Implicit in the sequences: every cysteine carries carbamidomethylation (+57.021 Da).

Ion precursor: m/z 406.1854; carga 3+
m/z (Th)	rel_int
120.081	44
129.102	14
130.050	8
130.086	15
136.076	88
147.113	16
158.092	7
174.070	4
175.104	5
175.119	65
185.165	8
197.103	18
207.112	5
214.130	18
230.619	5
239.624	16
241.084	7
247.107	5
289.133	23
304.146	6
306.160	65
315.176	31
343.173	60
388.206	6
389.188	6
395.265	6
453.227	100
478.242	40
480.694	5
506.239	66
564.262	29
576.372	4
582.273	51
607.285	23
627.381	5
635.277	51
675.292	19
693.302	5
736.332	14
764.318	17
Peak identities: y1 +R at 175.12, y2 +M at 306.16, y3 +F at 453.23, y4 +E at 582.27, b2 +GR at 214.13, b3 +E at 343.17, b4 +Y at 506.24, b5 +E at 635.28, b6 +E at 764.32, y1-NH3 at 158.09, y2-NH3 at 289.13, y4-H2O at 564.26, y5-H2O at 693.30, b2-NH3 at 197.10, a3 at 315.18, a4 at 478.24, a5 at 607.29, a6 at 736.33, imm. F at 120.08, imm. Y at 136.08
First choice: GREYEEFMR (firm, 99%)
PTMs: none | Formula: C52H77N15O17S | Mass error: +0.1 ppm | Neutral mass: 1215.534 Da

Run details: The study covers Spodoptera frugiperda and Trichoplusia ni. Conditions of this sample: strain: High Five; material: cells; extract: tryptic peptides, high pH reversed-phase prefractionated; method: MaxQuant Andromeda peak list, HCD FTMS. Proteolysis: trypsin. Note that fragments of known charge are reported as if singly charged.